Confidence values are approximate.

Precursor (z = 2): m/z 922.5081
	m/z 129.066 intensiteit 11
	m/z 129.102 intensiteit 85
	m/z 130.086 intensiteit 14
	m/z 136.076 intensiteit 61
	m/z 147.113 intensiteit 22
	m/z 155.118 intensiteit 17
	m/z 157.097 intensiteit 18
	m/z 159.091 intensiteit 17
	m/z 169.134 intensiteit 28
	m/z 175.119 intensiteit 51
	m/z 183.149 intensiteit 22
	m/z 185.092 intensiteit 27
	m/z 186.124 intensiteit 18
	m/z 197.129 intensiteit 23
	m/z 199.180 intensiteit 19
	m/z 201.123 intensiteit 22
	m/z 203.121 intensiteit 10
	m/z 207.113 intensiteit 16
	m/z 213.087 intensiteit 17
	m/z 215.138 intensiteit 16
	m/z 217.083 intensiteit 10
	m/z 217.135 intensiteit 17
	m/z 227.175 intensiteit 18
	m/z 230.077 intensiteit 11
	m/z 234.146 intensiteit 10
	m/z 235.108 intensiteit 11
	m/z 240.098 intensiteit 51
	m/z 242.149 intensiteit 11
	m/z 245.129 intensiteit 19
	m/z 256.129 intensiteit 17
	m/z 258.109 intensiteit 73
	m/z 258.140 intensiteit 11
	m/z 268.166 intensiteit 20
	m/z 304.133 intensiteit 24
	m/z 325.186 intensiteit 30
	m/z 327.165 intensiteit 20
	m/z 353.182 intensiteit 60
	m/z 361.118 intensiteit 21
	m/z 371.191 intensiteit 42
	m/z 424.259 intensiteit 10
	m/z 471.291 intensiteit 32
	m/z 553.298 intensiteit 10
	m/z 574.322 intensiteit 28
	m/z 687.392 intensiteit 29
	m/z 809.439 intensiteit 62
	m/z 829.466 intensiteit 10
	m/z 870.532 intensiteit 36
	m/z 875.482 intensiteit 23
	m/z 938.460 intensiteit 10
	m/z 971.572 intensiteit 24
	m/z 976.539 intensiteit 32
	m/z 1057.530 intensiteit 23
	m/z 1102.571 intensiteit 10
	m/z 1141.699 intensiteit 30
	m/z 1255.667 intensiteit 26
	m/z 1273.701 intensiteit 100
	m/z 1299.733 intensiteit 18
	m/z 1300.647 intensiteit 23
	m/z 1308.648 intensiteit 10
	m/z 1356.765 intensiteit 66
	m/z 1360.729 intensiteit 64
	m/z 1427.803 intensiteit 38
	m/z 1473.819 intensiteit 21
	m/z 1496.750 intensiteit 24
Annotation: y1 147.11; y6 574.32; y9 875.48; y10 976.54; y13 1273.70; y14 1360.73; y15 1473.82; b2 258.11; b3 371.19; y1-H2O 129.10; y1-NH3 130.09; y2-NH3 201.12; b2-H2O 240.10; b3-H2O 353.18; b5-H2O 553.30
Top candidate: EQLLSPSITSTIGDLAAK
Estimated confidence: 99%
Alternative assignments: none
Formula: C80H138N20O29 | Monoisotopic mass: 1842.9939 Da | Intensity explained: 37% | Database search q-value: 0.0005 | From protein: Conserved oligomeric Golgi complex subunit 3 (DPMN_140858, A0A9D4G8W6) | Protein positions: 332-349 | Protein's organism: Dreissena polymorpha | Residues the ladder does not order: E1-Q2, P6-I8, S10-I12, G13-A17

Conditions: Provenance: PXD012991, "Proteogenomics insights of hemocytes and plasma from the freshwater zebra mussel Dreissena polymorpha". This one is from Dreissena polymorpha. For digestion, trypsin was used. Source instrument: Q Exactive.